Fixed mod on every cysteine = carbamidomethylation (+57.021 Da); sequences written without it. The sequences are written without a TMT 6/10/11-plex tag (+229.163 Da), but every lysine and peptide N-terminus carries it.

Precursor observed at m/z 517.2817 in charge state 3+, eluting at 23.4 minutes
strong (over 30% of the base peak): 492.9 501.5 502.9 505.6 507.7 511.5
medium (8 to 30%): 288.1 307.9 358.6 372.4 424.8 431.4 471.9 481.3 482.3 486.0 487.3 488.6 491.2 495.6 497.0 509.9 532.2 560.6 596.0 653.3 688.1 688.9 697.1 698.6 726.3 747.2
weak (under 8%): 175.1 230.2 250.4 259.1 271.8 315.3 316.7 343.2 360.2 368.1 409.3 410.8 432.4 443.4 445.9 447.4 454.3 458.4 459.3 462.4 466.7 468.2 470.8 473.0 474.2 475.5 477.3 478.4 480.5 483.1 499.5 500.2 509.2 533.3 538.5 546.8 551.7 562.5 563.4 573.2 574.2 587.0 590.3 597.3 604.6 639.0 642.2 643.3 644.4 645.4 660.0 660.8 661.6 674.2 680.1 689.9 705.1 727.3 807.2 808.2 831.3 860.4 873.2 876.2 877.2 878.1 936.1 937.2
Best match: LRDEFQTANAR 99%
Modifications: only the fixed ones
Cleavages seen: 8 of 10
Protein: Protein GREB1 (GREB1, Q4ZG55)
Location: 1926-1936
Organism: Homo sapiens
Observed mass: 1548.823 Da
Order taken from the database: L1-R2, F5-Q6
Peak assignments: y1 (175.1) | b3++ (307.9) | a1 (315.3) | y3 (360.2) | b4++ (372.4) | y4 (431.4) | y4 M+1 (432.4) | b2-H2O (481.3) | b2 (499.5) | b6++ (509.9) | precursor-H2O+++ (511.5) | y5 (532.2) | y5 M+1 (533.3) | b7++ (560.6) | b8++ (596.0) | b9++ (653.3) | b4-NH3 (726.3) | b4-NH3 M+1 (727.3)

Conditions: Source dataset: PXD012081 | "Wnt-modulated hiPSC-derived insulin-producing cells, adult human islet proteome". Derived from Homo sapiens. The sample: run type: fraction series; material: hiPSC-derived pancreatic endocrine cells and adult pancreatic islets (mixed in TMT pool); extract: basic pH reversed-phase peptide fraction. Protein digestion was performed with trypsin. Instrument: Orbitrap Fusion (fragmentation by CID). MS2 resolution: low (0.5 m/z tolerance).